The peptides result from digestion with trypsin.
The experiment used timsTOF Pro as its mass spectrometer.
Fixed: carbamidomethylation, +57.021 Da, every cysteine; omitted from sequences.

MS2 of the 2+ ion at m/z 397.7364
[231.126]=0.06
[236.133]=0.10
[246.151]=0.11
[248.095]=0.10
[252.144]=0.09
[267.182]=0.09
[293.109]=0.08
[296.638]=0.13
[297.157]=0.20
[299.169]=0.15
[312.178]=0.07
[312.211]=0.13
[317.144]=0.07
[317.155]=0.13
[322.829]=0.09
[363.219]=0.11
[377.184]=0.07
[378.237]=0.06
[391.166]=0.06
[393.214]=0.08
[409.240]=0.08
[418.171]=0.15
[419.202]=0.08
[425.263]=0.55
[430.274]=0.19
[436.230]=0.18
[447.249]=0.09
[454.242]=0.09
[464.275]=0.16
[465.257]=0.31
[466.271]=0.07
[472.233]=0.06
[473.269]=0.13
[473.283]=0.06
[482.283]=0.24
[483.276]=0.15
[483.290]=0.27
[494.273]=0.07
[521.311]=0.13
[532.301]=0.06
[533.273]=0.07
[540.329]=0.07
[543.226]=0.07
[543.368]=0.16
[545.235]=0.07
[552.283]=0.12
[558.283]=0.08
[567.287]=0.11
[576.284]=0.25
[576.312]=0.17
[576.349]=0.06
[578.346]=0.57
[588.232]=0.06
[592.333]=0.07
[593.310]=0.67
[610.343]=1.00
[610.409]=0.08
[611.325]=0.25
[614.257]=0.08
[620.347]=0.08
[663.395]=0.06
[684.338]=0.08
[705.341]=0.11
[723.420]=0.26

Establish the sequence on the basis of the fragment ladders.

A precursor at m/z 397.7364 with charge 2+ means a neutral mass of 793.458 Da.

Beginning at water plus a proton (19.018), read the y ions from the C-terminus:
y2 312.178: +293.160 = a gap (could be H + R, in either order)
y3 425.263: +113.085 = L/I
y4 482.283: +57.020 = G
y5 610.343: +128.060 = Q
y6 723.420: +113.077 = L/I
Delta mass, final y ion to intact peptide (MH+): 71.05 = A

b-ion series, N-terminus onward, starting at 1.007 (a proton):
b(n) 483.290: +482.283 = an unread stretch
b(n) 620.347: +137.057 = H
Whole peptide (MH+, less water) minus the last b ion: 156.11 = R

matched_peptide = ALQGLHR; calculated_mass = 793.456 Da. The mass differences alone cannot distinguish L from I.

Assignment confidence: near certain, 99%
Explained peaks: 312.178 -> y2; 425.263 -> y3; 482.283 -> y4; 610.343 -> y5; 723.420 -> y6; 483.290 -> b5; 620.347 -> b6; 464.275 -> y4-18; 465.257 -> y4-17; 593.310 -> y5-17; 297.157 -> y5-17^2; 466.271 -> b5-17; 299.169 -> LQG internal; 436.230 -> QGLH internal